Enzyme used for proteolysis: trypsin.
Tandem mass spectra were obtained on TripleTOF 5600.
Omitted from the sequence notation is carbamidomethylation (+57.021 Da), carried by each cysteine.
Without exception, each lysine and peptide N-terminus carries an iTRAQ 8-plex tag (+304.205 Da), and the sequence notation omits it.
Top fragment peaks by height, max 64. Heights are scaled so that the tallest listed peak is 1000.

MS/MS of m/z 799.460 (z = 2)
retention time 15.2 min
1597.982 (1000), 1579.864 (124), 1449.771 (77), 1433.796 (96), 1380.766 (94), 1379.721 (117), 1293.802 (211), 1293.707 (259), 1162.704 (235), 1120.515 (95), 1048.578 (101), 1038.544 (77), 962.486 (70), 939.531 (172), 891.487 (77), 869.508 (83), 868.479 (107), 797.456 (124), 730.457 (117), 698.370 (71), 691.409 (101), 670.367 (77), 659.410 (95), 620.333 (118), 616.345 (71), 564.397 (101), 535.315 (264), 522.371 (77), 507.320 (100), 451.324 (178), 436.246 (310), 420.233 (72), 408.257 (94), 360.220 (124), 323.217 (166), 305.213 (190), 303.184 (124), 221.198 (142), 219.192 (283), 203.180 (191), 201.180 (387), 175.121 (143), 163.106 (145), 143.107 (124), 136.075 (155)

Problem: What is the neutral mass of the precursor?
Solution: By the relation M = (m/z − 1.00728) × 2, M is 1596.905 Da.

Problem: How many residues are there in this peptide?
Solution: A total of 9 residues.

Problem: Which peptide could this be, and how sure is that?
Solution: MVYVAAHAK
Certainty: near certain

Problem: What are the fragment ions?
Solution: y1 (451.324), y3 (659.410), y4 (730.457), y8 (1162.704), b1 (436.246), b2 (535.315), b4 (797.456), b5 (868.479), b6 (939.531), a1 (408.257), a2 (507.320), Imm-Y (136.075), cleaved tag (305.213)

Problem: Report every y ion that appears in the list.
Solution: y1, y3, y4 and y8.

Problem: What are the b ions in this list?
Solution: b1, b2, b4, b5 and b6.

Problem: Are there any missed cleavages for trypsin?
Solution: Zero missed sites.

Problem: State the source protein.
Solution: DUF7963 domain-containing protein (Ahy_B05g074165, A0A444YY68), residues 786 to 794 (not unique: other genes encoding it, 1).